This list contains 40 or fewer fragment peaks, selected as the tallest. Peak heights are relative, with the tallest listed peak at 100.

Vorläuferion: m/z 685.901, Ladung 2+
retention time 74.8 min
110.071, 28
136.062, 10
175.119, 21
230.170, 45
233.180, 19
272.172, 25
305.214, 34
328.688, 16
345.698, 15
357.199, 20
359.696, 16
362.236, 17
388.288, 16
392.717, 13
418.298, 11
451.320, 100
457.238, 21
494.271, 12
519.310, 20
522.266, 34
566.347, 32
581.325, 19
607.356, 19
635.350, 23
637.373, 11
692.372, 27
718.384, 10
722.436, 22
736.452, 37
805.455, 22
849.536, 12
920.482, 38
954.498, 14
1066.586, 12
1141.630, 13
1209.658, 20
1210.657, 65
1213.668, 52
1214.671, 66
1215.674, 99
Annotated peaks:
451.320	y1
920.482	b6
736.452	y4
305.214	whole tag
522.266	b2
566.347	y2
692.372	b4
635.350	b3
805.455	b5
607.356	a3
362.236	b1
494.271	a2
849.536	y5
Putative IDs: {"(tmtpro)-GC(cam)IGIDK(tmtpro)": "weak, 50%", "(tmtpro)-GC(cam)LGLDK(tmtpro)": "weak, 50%"}
These differ only by I and L, which have the same mass.
Measured neutral mass: 1369.787 Da

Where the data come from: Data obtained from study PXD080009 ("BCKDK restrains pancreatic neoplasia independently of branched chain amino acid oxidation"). Origin (species): Mus musculus. The sample: material: pancreas tissue; extract: phosphopeptide enrichment (Fe-NTA). Proteolysis: trypsin. Instrument and fragmentation method: Orbitrap Fusion Lumos, HCD.